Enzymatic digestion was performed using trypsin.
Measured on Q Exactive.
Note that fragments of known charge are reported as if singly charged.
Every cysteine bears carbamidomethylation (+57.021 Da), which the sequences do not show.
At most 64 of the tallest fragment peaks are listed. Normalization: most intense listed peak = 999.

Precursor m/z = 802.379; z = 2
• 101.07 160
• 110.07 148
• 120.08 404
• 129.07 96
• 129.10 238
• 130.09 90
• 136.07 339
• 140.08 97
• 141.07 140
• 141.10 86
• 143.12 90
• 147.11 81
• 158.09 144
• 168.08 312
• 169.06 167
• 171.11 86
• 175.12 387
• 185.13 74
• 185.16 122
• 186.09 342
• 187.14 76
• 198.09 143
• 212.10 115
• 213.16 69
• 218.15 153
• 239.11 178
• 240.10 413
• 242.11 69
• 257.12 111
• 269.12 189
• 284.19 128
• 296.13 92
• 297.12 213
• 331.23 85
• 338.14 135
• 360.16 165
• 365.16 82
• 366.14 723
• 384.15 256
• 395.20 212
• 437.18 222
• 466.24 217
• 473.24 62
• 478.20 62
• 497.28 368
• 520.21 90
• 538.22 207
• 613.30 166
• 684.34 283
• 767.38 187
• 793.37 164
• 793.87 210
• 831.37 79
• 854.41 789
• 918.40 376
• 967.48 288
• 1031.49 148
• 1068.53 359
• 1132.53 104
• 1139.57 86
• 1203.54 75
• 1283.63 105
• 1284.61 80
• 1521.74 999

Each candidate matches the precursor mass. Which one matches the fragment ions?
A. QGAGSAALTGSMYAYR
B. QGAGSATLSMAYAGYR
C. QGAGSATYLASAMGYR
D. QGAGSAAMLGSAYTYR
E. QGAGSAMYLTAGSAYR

QGAGSATLSMAYAGYR (B). b and y ion matches: 4 for A, 9 for B, 6 for C, 4 for D and 4 for E.

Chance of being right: 0.99
Peak identities:
101.07 a1+
136.07 Y immonium
158.09 a2+
168.08 b2-H2O+
169.06 b2-NH3+
175.12 y1+
186.09 b2+
239.11 b3-H2O+
240.10 b3-NH3+
257.12 b3+
296.13 b4-H2O+
297.12 b4-NH3+
384.15 b5-NH3+
395.20 y3+
466.24 y4+
793.37 p-H2O++
793.87 p-NH3++
831.37 y7+
918.40 y8+
1031.49 y9+
1132.53 y10+